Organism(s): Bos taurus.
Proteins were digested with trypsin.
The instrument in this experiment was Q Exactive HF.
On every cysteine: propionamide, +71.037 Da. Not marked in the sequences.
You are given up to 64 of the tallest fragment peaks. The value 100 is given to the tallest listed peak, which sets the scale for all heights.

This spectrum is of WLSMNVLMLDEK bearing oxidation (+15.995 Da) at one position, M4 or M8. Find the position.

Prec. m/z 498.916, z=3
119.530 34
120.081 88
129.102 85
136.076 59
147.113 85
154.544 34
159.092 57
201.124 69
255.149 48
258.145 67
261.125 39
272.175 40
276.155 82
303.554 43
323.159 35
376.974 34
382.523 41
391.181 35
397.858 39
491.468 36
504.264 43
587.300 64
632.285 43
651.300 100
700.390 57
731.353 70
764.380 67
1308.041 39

Compatible with b5 at 632.285, y5 at 651.300 and y6 at 764.380: M8. Not compatible: M4. The site is M8, and the peptide is written WLSMNVLM(ox)LDEK.

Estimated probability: 99%
Ions assigned: 129.102: y1-H2O; 147.113: y1; 159.092: immonium W; 201.124: LS internal; 258.145: y2-H2O; 261.125: LM(ox) internal; 272.175: a2; 276.155: y2; 391.181: y3; 504.264: y4; 587.300: y5-CH4SO; 632.285: b5; 651.300: y5; 700.390: y6-CH4SO; 731.353: b6; 764.380: y6